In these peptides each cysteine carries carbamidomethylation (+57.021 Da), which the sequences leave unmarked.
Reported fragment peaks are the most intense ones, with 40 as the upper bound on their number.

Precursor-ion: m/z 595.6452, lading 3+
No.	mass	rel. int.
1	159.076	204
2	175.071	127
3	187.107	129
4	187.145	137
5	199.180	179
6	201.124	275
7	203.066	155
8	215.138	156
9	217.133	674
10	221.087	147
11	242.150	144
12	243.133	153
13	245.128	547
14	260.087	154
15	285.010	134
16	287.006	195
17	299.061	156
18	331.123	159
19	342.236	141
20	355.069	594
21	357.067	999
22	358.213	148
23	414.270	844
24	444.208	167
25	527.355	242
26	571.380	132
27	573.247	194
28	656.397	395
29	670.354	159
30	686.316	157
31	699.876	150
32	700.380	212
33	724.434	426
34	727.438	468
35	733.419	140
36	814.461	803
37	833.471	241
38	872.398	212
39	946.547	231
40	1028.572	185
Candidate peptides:
- SDGALELADVSAELPGLK	confident
Mods: none; Formula: C77H129N19O29; Theoretical neutral mass: 1783.9204 Da; Error: -3.7 ppm; Bond coverage: 12 of 17; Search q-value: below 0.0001
Fragment matches: 414.270 [y(4)]; 814.461 [y(8)]; 727.438 [y(7)]; 656.397 [y(6)]; 527.355 [y(5)]; 872.398 [b(9)]; 573.247 [b(6)]; 1028.572 [y(10)]; 444.208 [b(5)]; 331.123 [b(4)]; 203.066 [b(2)]; 260.087 [b(3)]; 242.150 [GAL internal]; 175.071 [a(2)]

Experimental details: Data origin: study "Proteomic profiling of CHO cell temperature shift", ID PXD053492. The sample was obtained from Cricetulus griseus. Sample details: strain: CHO-K1 (monoclonal antibody producing); material: cells; medium: SFM-II; treatment: temperature shift to 31 °C. The digestion used trypsin. The peptide ions were fragmented by HCD; the mass spectrometer was Orbitrap Eclipse.